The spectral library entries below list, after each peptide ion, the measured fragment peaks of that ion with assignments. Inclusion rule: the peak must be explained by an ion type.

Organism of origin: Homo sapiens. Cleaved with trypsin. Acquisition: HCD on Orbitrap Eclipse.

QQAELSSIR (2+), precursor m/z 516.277
[
[129.11,156] <Imm-R>
[158.09,215] <y1-NH3+>
[175.12,672] <y1+>
[201.09,142] <int AE>
[239.11,311] <b2-H2O+>
[240.10,476] <b2-NH3+>
[311.13,286] <b3-NH3+>
[375.24,234] <y3+>
[462.27,443] <y4+>
[507.27,999] <p-H2O++>
[575.35,570] <y5+>
[687.37,161] <y6-NH3+>
[704.39,402] <y6+>
[775.43,902] <y7+>
]
Assignment confidence: 99%

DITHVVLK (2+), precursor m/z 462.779
[
[129.10,442] <y1-H2O+>
[130.09,288] <y1-NH3+>
[147.11,426] <y1+>
[171.15,296] <int VV-CO>
[199.14,195] <int VV>
[201.12,999] <a2+>
[229.12,95] <b2+>
[239.11,95] <int TH>
[260.20,102] <y2+>
[338.18,118] <int THV>
[348.72,167] <y6++>
[437.25,124] <int THVV>
[458.33,112] <y4+>
[467.22,158] <b4+>
[566.29,271] <b5+>
[595.39,161] <y5+>
[665.36,127] <b6+>
[696.44,496] <y6+>
]
Assignment confidence: 99%

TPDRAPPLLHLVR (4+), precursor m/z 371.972
[
[175.12,454] <y1+>
[262.67,691] <y4++>
[274.19,179] <y2+>
[319.21,226] <y5++>
[346.71,170] <y12++++>
[346.96,136] <y12++++ isotope>
[387.27,536] <y3+>
[424.28,122] <y7++>
[440.22,270] <int PDRA>
[461.95,441] <y12+++>
[472.81,145] <y8++>
[524.33,999] <y4+>
[637.42,512] <y5+>
[750.50,179] <y6+>
[847.55,181] <y7+>
]
Assignment confidence: 99%